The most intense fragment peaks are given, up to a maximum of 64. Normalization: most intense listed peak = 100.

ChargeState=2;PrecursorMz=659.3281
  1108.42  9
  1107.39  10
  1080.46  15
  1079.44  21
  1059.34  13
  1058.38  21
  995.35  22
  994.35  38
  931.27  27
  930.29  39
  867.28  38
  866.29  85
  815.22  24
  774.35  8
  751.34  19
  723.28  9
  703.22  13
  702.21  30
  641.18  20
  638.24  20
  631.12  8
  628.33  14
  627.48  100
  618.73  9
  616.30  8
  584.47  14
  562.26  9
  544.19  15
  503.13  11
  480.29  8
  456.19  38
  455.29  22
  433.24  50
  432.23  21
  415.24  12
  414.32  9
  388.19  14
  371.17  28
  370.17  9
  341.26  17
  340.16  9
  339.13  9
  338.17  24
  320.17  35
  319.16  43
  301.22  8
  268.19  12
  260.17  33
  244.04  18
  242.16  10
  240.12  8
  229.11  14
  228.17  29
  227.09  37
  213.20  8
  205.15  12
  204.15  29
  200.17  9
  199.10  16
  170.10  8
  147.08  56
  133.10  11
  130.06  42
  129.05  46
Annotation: y1-H2O at 129.05; y1 at 147.08; a2 at 240.12; y2-H2O at 242.16; y2 at 260.17; b2 at 268.19; y3-H2O at 370.17; y3-NH3 at 371.17; y3 at 388.19; b3 at 415.24; y4 at 503.13; b4 at 544.19; y5 at 616.30; b5 at 631.12; b6 at 702.21; b6 M+1 at 703.22; y7 at 774.35; b7 at 815.22; b8 at 930.29; b8 M+1 at 931.27; b9 at 1058.38; b9 M+1 at 1059.34
What it could be:
#1 (-17.03)-QRM(+15.99)ESALDQLK (confidence 99%)
PTMs: ammonia loss on the N-terminus and oxidation on M3
Elemental formula: C54H92N16O20S
Calculated mass: 1316.6395 Da
Share of listed intensity explained: 31%
Bonds covered: 9 of 10
Neutral mass: 1316.642 Da
Stretches of unproven order: Q1-R2

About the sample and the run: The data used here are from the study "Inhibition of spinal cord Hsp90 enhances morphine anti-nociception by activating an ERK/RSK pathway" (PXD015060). The sample analysed here came from Mus musculus. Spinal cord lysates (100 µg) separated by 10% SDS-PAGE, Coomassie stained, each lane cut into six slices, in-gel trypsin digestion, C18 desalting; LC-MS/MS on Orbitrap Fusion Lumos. Instrument used: Orbitrap Fusion Lumos. Low-resolution MS/MS; allow 0.5 m/z on fragment masses.